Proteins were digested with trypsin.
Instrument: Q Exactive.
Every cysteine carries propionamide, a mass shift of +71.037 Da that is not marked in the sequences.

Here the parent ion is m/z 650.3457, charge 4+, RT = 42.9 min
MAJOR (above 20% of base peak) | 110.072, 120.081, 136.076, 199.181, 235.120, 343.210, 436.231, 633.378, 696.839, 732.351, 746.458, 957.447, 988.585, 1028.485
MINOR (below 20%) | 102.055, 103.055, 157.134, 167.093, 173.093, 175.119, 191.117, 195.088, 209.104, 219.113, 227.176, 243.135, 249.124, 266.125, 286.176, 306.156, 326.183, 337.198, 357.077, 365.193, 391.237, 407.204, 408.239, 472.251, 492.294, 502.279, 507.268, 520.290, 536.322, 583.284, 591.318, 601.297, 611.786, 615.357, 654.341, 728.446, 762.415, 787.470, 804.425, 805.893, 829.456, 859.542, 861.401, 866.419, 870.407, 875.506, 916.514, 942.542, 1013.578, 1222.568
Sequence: LIPHATLIEFAGLGHAPQMEEPAR, high, 99%
Precursor mass error: +4.3 ppm | Explained intensity: 73% | Cleavages seen: 14 of 23 | Order taken from the database: P3-T6, G12-L13, G14-H15, P17-M19, P22-A23
Assignments: 102.055 [immonium E]; 110.072 [immonium H]; 120.081 [immonium F]; 167.093 [int GH-CO]; 173.093 [int AT]; 175.119 [y1]; 191.117 [int FA-CO]; 195.088 [int GH]; 199.181 [a2]; 209.104 [int HA]; 219.113 [int FA]; 227.176 [b2]; 235.120 [int PH]; 243.135 [int IE]; 266.125 [int GHA]; 286.176 [int ATL]; 306.156 [int PHA]; 326.183 [y3-NH3]; 343.210 [y3]; 365.193 [int GLGH]; 407.204 [int PHAT]; 472.251 [y4]; 520.290 [int PHATL]; 601.297 [y5]; 611.786 [y11(2+)]; 615.357 [b6-H2O]; 633.378 [b6]; 696.839 [y13(2+)]; 728.446 [b7-H2O]; 732.351 [y14(2+)]; 746.458 [b7]; 805.893 [y15(2+)]; 859.542 [b8]; 861.401 [y16-H2O(2+)]; 870.407 [y16(2+)]; 957.447 [y8]; 988.585 [b9]; 1028.485 [y9]; 1222.568 [y11]